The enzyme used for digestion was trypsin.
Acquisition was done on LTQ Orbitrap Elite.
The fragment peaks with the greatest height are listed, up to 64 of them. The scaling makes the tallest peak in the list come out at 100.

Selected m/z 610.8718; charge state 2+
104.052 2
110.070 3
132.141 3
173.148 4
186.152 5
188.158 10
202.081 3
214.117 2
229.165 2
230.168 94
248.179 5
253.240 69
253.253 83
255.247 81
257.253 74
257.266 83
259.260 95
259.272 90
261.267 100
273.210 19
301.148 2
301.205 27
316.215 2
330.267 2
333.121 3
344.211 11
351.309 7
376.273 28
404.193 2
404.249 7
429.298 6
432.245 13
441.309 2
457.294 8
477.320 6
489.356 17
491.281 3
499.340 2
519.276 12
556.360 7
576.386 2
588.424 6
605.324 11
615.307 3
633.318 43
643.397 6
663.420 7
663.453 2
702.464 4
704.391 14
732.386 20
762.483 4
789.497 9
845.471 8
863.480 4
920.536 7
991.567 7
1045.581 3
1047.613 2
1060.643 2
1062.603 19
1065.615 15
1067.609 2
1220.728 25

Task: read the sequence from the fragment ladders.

Precursor at m/z 610.8718 and 2+, hence neutral mass 1219.729 Da.

y ions read from the C-terminal end; the starting point is water plus a proton (19.018):
y1 376.273: +357.255 = K(+229.16)
y2 489.356: +113.083 = L/I
y3 588.424: +99.068 = V
y4 702.464: +114.040 = N
y5 789.497: +87.033 = S
y6 920.536: +131.039 = M
The last y ion falls 300.20 short of MH+, which corresponds to A with the terminal +229.16

b ions read from the N-terminal end; the starting point is a proton (1.007):
b1 301.205: +300.198 = A with the terminal +229.16
b2 432.245: +131.040 = M
b3 519.276: +87.031 = S
b4 633.318: +114.042 = N
b5 732.386: +99.068 = V
b6 845.471: +113.085 = L/I
The last b ion falls 357.25 short of MH+ minus water, which corresponds to K(+229.16)

The matching sequence is [+229.1629]-AMSNVLK[+229.1629], which has a calculated mass of 1219.736 Da. Caveat: nothing in these steps tells L from I.

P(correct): 0.99
Fragment ions:
imm. M: 104.05
tag ion: 230.17
a1: 273.21
b1: 301.21
y1: 376.27
a2: 404.25
b2: 432.25
y2: 489.36
a3: 491.28
b3: 519.28
y3: 588.42
a4: 605.32
b4-H2O: 615.31
b4: 633.32
y4: 702.46
a5: 704.39
b5: 732.39
y5: 789.50
b6: 845.47
y6: 920.54
precursor: 1220.73